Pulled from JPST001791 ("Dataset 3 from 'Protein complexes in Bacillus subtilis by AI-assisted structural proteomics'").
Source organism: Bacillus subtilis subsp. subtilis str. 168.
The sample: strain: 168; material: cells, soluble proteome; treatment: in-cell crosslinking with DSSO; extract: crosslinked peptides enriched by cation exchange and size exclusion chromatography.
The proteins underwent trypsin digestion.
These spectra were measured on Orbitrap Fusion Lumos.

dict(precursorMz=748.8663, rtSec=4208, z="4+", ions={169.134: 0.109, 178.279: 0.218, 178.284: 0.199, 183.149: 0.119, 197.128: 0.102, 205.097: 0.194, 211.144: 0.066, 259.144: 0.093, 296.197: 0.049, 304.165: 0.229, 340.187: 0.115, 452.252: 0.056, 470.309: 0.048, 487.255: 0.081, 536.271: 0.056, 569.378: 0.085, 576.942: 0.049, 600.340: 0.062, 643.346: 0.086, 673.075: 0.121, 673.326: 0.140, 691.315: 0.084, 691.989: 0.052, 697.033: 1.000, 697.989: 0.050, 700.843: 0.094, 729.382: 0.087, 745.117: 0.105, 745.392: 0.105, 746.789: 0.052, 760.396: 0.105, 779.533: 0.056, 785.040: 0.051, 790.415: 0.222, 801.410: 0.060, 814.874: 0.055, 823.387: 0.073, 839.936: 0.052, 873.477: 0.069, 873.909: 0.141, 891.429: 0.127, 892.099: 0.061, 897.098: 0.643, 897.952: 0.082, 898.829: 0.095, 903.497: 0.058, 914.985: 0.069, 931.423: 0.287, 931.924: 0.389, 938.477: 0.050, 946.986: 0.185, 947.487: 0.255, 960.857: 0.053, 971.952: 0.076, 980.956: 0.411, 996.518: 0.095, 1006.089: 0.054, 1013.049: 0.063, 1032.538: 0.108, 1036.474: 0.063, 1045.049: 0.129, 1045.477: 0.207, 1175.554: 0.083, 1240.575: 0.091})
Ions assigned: 205.10 is b2 | 304.17 is b3 | 340.19 is PIE internal | 487.26 is PIEF internal | 600.34 is PIEFL internal | 643.35 is b6 | 673.08 is y23(4+) | 673.33 is y23(4+) 13C | 700.84 is y12(2+) | 729.38 is PIEFLE internal | 790.42 is b7 | 801.41 is y7 | 814.87 is y14-NH3(2+) | 823.39 is y14(2+) | 873.91 is y15(2+) | 897.10 is y23(3+) | 903.50 is b8 | 931.42 is y16(2+) | 931.92 is y16(2+) 13C | 971.95 is y17-H2O(2+) | 980.96 is y17(2+) | 1032.54 is b9 | 1036.47 is y18-H2O(2+) | 1045.48 is y18(2+) | 1175.55 is y20(2+)
Candidates:
1. FGVPIEFLEVDTNMYEHAVESSHITK | highly likely
Modifications: none; Molecular formula: C135H202N32O43S; Precursor error: +1.2 ppm; Matched intensity: 48%; Backbone bonds with an ion: 11 of 25; Species: Bacillus subtilis; Precursor neutral mass: 2991.436 Da; Residues the ladder does not order: F1-G2, P4-E6, N13-M14, Y15-V19, E20-K26